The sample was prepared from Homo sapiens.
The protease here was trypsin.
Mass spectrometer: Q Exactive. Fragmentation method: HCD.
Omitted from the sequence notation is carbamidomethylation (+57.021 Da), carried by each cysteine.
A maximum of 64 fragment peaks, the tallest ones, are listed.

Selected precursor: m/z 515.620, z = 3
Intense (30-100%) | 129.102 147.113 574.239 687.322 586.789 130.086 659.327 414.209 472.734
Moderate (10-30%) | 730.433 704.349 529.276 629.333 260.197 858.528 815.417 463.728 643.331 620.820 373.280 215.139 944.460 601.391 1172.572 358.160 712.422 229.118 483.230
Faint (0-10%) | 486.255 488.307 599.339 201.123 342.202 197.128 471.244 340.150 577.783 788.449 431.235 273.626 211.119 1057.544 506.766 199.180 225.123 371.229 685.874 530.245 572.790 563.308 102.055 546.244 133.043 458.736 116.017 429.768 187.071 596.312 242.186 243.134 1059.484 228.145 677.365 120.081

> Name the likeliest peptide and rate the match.
* ARADCIKEIDLLK: firm, 99%

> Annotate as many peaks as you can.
[(102.055, "E immonium"), (129.102, "y1-H2O"), (130.086, "y1-NH3"), (133.043, "C(cam) immonium"), (147.113, "y1"), (187.071, "internal-AD"), (201.123, "internal-ID-CO"), (211.119, "b2-NH3"), (215.139, "internal-EI-CO"), (225.123, "internal-EI-H2O"), (228.145, "b2"), (229.118, "internal-ID"), (242.186, "y2-H2O"), (243.134, "internal-EI"), (260.197, "y2"), (340.150, "internal-EID-H2O"), (342.202, "internal-IDL"), (358.160, "internal-EID"), (371.229, "internal-IKE"), (373.280, "y3"), (414.209, "b4"), (429.768, "y7 2+"), (463.728, "b8-H2O 2+"), (471.244, "internal-EIDL"), (472.734, "b8 2+"), (486.255, "internal-KEID"), (488.307, "y4"), (529.276, "b9 2+"), (546.244, "a5"), (574.239, "b5"), (577.783, "b10-H2O 2+"), (586.789, "b10 2+"), (601.391, "y5"), (643.331, "b11 2+"), (659.327, "a6"), (687.322, "b6"), (712.422, "y6-H2O"), (730.433, "y6"), (815.417, "b7"), (858.528, "y7"), (944.460, "b8"), (1057.544, "b9"), (1172.572, "b10")]